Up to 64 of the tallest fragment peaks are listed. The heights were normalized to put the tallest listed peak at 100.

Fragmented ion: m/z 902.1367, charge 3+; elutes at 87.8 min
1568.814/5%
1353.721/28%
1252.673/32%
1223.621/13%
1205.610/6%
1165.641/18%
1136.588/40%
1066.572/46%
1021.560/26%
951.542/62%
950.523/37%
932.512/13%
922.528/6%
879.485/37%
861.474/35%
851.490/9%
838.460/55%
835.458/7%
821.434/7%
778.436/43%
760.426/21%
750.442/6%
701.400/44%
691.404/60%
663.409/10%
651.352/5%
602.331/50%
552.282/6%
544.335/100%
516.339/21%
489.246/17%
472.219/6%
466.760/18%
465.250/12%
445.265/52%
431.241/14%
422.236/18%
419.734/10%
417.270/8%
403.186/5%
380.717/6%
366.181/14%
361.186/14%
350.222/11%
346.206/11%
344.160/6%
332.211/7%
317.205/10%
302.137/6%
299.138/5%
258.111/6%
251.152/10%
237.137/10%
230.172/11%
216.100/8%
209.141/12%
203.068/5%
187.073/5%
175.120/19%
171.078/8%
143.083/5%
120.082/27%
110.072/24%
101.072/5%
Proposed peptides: {"[+229.1629]-SQVFSTAADSQTSVDIHVLQGER": 0.99}
Modified residues: a TMT 6/10/11-plex tag on the N-terminus | Molecular formula: C112[13C]4H187N32[15N]O41 | Calculated mass: 2703.3667 Da | Precursor mass error: +8.0 ppm | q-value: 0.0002 | Protein: Chaperone protein DnaK (dnaK, B8FUN4) | Residues: 394-416 | Organism: Desulfitobacterium hafniense | Observed mass: 2703.388 Da | Order not fixed by the main ion series: G21-E22
Ions assigned:
1568.814/5% "y14"
1353.721/28% "y12"
1252.673/32% "y11"
1223.621/13% "b10"
1205.610/6% "b10-H2O"
1165.641/18% "y10"
1136.588/40% "b9"
1066.572/46% "y9"
1021.560/26% "b8"
951.542/62% "y8"
950.523/37% "b7"
932.512/13% "b7-H2O"
922.528/6% "a7"
879.485/37% "b6"
861.474/35% "b6-H2O"
851.490/9% "a6"
838.460/55% "y7"
835.458/7% "?"
821.434/7% "y7-NH3"
778.436/43% "b5"
760.426/21% "b5-H2O"
750.442/6% "a5"
701.400/44% "y6"
691.404/60% "b4"
663.409/10% "a4"
651.352/5% "?"
602.331/50% "y5"
552.282/6% "?"
544.335/100% "b3"
516.339/21% "a3"
489.246/17% "y4"
472.219/6% "y4-NH3"
466.760/18% "?"
465.250/12% "internal VDIH"
445.265/52% "b2"
431.241/14% "?"
422.236/18% "?"
419.734/10% "y7(2+)"
417.270/8% "a2"
403.186/5% "internal TSVD"
380.717/6% "?"
366.181/14% "internal DIH"
361.186/14% "y3"
350.222/11% "internal IHV"
346.206/11% "?"
344.160/6% "y3-NH3"
332.211/7% "?"
317.205/10% "b1"
302.137/6% "internal SVD"
299.138/5% "?"
258.111/6% "internal AAD"
251.152/10% "internal IH"
237.137/10% "internal HV"
230.172/11% "cleaved tag"
216.100/8% "internal SQ"
209.141/12% "internal HV-CO"
203.068/5% "internal DS"
187.073/5% "internal AD"
175.120/19% "y1"
171.078/8% "?"
143.083/5% "internal AA"
120.082/27% "immonium F"
110.072/24% "immonium H"
101.072/5% "immonium Q"

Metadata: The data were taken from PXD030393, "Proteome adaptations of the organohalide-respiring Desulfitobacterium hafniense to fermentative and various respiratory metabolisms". This one is from Desulfitobacterium hafniense DCB-2. Sample details: strain: DCB-2; material: cells; extract: OFF-Gel peptide fraction; fraction: 01. Peptides were generated by digestion with trypsin. The instrument in this experiment was Orbitrap Fusion Lumos; ions were fragmented by HCD.